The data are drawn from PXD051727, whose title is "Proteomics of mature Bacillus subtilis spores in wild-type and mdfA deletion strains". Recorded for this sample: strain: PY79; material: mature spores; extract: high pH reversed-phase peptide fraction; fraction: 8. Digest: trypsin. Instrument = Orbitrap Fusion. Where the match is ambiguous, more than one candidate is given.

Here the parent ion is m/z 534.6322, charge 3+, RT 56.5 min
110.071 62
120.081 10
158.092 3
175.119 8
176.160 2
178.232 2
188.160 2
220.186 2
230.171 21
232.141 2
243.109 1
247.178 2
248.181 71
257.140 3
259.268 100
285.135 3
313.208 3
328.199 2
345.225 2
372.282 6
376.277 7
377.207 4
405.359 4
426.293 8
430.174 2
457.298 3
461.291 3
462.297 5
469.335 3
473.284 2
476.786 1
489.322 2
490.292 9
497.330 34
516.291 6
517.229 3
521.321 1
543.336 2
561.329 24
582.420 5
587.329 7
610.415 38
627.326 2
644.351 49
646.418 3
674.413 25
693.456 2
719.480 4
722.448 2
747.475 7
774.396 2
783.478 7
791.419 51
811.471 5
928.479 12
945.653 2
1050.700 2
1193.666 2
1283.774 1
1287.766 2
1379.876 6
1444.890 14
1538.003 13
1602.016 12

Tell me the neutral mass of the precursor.
The neutral mass is 1600.875 Da, from (m/z − 1.00728) × 3.

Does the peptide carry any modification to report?
Yes. Present: a TMT 6/10/11-plex tag on the N-terminus and oxidation on M1.

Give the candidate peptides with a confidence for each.
(tmt)-M(ox)IALHFGAGNIGR, 99%

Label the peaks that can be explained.
immonium H	110.071
immonium F	120.081
y1-NH3	158.092
y1	175.119
whole tag	230.171
y2	232.141
internal AGN	243.109
internal HF-CO	257.140
internal HF	285.135
y3-NH3	328.199
y3	345.225
b1	377.207
b2-CH4SO	426.293
a2	462.297
b2	490.292
b3-CH4SO	497.330
y5	516.291
b3	561.329
y6	587.329
b4-CH4SO	610.415
y7-NH3	627.326
y7	644.351
a4	646.418
b4	674.413
b5-CH4SO	747.475
y8-NH3	774.396
a5	783.478
y8	791.419
b5	811.471
y9	928.479
b10-CH4SO	1193.666

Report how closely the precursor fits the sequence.
Expected m/z 534.6310; deviation +2.3 ppm.